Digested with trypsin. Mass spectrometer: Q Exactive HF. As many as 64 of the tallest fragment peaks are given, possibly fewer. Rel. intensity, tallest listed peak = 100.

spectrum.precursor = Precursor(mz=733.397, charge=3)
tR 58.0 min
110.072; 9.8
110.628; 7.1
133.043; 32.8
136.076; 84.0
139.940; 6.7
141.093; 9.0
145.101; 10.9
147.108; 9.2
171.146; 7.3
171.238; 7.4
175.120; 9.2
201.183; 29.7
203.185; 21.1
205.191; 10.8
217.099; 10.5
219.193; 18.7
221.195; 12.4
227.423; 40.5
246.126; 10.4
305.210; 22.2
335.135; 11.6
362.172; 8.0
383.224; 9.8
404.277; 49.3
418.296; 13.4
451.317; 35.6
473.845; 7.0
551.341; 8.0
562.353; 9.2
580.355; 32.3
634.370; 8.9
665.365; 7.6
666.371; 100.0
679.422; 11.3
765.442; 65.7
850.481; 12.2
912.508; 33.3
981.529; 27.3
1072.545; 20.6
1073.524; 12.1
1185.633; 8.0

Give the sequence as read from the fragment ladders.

The precursor m/z of 733.397 at charge 3+ translates to a neutral mass of 2197.169 Da.

y series, reading in from the C-terminus, initial value water plus a proton (19.018):
y1 451.317: +432.299 = K(+304.21)
y2 580.355: +129.038 = E
y3 679.422: +99.067 = V
y5 850.481: +171.059 = possibly G + N (order not shown)
End of the y ladder to MH+: 1347.70 = an unresolved gap

b ladder from the N-terminus, baseline proton = 1.007:
b1 404.277: +403.270 = V with the terminal +304.21
b2 551.341: +147.064 = F
b3 666.371: +115.030 = a gap consistent with D
b4 765.442: +99.071 = V
b5 912.508: +147.066 = F
b6 1072.545: +160.037 = C(+57.02)
b7 1185.633: +113.088 = L/I

The complement of y 850.481 lies 163.07 from b 1185.633: Y

These steps get as far as [iTRAQ8plex]-VF<gap 115.030>VFC[Carbamidomethyl]LY<gap 171.059>VEK[iTRAQ8plex], leaving the gaps open. I and L are not distinguished.

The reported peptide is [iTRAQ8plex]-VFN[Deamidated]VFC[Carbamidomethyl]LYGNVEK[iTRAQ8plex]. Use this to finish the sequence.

N[Deamidated] accounts for the 115.030 gap (calc. 115.027).
GN accounts for the 171.059 gap (calc. 171.064).
Peptide mass: 2197.170 Da (calculated).

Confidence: 99%
Ions assigned:
b3 666.371
immonium Y 136.076
b4 765.442
b1 404.277
y1 451.317
b5 912.508
immonium C(cam) 133.043
y2 580.355
whole tag 305.210
b6 1072.545
y5 850.481
internal YGN 335.135
y3 679.422
y2-H2O 562.353
b7 1185.633
b2 551.341